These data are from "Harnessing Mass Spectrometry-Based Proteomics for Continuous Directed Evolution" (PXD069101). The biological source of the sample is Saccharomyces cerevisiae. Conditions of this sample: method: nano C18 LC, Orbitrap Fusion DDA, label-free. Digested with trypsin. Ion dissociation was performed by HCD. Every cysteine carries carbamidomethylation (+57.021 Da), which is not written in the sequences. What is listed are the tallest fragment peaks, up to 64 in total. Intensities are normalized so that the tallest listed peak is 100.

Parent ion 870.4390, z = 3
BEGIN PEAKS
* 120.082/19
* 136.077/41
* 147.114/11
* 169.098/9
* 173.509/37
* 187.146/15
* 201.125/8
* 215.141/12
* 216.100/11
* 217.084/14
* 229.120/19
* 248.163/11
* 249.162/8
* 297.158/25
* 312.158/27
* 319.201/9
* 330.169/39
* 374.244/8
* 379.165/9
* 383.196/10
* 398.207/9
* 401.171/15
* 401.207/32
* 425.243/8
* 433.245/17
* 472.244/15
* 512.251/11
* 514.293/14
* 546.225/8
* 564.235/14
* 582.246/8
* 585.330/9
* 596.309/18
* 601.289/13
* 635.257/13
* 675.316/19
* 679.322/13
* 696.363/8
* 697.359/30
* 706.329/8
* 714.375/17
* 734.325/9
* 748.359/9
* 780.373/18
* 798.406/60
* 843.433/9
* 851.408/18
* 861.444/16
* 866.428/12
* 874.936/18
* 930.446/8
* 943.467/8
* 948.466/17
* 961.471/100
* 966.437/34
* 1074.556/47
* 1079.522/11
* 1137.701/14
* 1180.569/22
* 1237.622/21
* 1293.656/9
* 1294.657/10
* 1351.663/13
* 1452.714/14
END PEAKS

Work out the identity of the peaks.
147.114: y1 +K, 248.163: y2 +T, 319.201: y3 +A, 433.245: y4 +N, 596.309: y5 +Y, 697.359: y6 +T, 798.406: y7 +T, 961.471: y8 +Y, 1074.556: y9 +L, 1237.622: y10 +Y, 1351.663: y11 +N, 1452.714: y12 +T, 874.936: y15^2 +PAQ, 948.466: y16^2 +F, 229.120: b2 +ID, 330.169: b3 +T, 514.293: b5 +LA, 585.330: b6 +A, 714.375: b7 +E, 861.444: b8 +F, 943.467: y8-H2O, 866.428: y15-NH3^2, 312.158: b3-H2O, 425.243: b4-H2O, 696.363: b7-H2O, 843.433: b8-H2O, 201.125: a2, 169.098: int(PA), 187.146: int(TL-CO), 215.141: int(TL), 216.100: int(TN), 217.084: int(DT), 297.158: int(PAQ), 379.165: int(TNY), 398.207: int(PAQT), 401.207: int(DTLA), 512.251: int(PAQTN), 675.316: int(PAQTNY), 120.082: F immonium, 136.077: Y immonium

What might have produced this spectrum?
1. IDTLAAEFPAQTNYLYTTYNATK	99%